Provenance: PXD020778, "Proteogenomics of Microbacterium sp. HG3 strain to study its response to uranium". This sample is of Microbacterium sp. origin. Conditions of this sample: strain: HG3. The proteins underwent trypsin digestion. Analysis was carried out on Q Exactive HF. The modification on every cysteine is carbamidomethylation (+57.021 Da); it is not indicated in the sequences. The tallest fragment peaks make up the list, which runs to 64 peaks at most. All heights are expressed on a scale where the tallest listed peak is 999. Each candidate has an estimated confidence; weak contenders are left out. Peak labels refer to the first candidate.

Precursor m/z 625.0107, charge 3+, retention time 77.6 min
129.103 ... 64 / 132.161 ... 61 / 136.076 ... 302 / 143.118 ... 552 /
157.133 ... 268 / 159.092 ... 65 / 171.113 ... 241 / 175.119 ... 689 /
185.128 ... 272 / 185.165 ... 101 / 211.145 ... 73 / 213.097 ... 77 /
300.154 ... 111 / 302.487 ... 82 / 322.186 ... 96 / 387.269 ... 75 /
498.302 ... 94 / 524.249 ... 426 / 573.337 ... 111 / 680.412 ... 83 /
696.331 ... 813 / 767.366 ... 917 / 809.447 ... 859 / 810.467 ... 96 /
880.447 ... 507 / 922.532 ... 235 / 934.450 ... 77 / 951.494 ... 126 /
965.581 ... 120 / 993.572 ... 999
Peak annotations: {"y1 +R": 175.119, "y4 +GYE": 524.249, "y6 +AT": 696.331, "y7 +A": 767.366, "y8 +L": 880.447, "y9 +A": 951.494, "b6": 680.412, "b7 +E": 809.447, "b8 +L": 922.532, "b9 +A": 993.572, "y9-NH3": 934.450, "a9": 965.581, "int LA-CO": 157.133, "int LA": 185.128, "int LP": 211.145, "imm. Y": 136.076}
Possible identities: {"LRLPEAELALAATGYER": "99%"}
Chemical formula: C83H137N23O26; Mass error: -0.1 ppm; Matched intensity: 79%; Backbone bonds with an ion: 8 of 16; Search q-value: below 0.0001; Neutral mass: 1872.010 Da; Order taken from the database: L1-A6, A12-T13, G14-E16